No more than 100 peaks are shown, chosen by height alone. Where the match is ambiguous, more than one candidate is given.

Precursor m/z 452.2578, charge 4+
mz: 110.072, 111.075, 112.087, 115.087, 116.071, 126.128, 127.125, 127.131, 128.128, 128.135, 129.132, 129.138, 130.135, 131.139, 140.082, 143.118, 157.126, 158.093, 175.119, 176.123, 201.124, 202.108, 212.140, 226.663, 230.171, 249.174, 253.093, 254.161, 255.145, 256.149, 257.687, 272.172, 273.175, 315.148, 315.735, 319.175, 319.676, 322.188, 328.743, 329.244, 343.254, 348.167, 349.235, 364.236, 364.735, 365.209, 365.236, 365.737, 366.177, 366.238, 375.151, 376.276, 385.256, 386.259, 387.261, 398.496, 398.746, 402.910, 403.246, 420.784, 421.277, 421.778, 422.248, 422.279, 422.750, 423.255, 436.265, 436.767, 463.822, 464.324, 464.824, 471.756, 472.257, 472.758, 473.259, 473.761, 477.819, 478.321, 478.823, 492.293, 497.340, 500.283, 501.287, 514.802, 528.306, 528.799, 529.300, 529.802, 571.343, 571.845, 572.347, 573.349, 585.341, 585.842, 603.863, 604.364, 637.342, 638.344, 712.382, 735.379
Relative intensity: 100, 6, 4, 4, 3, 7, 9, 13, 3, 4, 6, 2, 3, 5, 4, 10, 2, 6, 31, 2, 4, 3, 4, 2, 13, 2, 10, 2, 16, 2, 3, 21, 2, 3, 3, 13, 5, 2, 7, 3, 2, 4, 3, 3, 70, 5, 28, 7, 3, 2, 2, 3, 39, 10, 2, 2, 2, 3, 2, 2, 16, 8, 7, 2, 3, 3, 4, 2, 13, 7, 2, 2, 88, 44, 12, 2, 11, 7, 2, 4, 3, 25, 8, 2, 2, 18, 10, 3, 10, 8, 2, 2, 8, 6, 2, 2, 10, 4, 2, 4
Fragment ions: 175.119 -> y1; 272.172 -> y2; 385.256 -> y3; 500.283 -> y4; 637.342 -> y5; 319.175 -> y5++; 365.209 -> b3++; 472.257 -> b5++; 528.799 -> b6++; 585.341 -> b7++; 158.093 -> y1-NH3; 254.161 -> y2-H2O; 255.145 -> y2-NH3; 712.382 -> b3-NH3; 253.093 -> internal HD; 364.236 -> internal LIH; 366.177 -> internal IHD; 110.072 -> immonium H; 112.087 -> immonium R-NH3; 230.171 -> cleaved tag; 126.128 -> reporter; 127.125 -> reporter; 127.131 -> reporter; 128.128 -> reporter; 128.135 -> reporter; 129.132 -> reporter; 129.138 -> reporter; 130.135 -> reporter; 131.139 -> reporter; 111.075 -> immonium H isotope; 176.123 -> y1 isotope; 256.149 -> y2-NH3 isotope; 273.175 -> y2 isotope; 319.676 -> y5++ isotope; 386.259 -> y3 isotope; 387.261 -> y3 2nd isotope; 472.758 -> b5++ isotope; 473.259 -> b5++ 2nd isotope; 473.761 -> b5++ 3rd isotope; 501.287 -> y4 isotope; 529.300 -> b6++ isotope; 529.802 -> b6++ 2nd isotope; 585.842 -> b7++ isotope; 638.344 -> y5 isotope
Candidate: [TMT6plex]-DK[Succinyl]RVDLIHDLPR [90%]
Modified residues: a TMT 6/10/11-plex tag on the N-terminus and succinylation on K2; Monoisotopic mass: 1804.9998 Da; Precursor mass error: +1.2 ppm; Bond coverage: 8 of 11; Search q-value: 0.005; From protein: Titin (Ttn, A2ASS6); Protein positions: 19741-19752; Measured neutral mass: 1805.002 Da; Stretches of unproven order: D1-R3, V4-D5

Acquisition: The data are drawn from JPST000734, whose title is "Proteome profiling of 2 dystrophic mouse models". Biological source: Mus musculus. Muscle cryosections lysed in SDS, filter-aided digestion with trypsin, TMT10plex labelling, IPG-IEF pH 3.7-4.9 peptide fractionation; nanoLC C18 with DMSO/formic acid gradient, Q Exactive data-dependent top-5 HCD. Sample details: strain: C57BL/6 background; material: tibialis anterior muscle; health: mixed: healthy and Duchenne muscular dystrophy models; time: 16 weeks of age; multiplexed genotypes: wild type, mdx, mdx52 (3 mice each); fraction: IEF fraction 50. Digestion: trypsin. Spectra were recorded on Q Exactive using HCD fragmentation.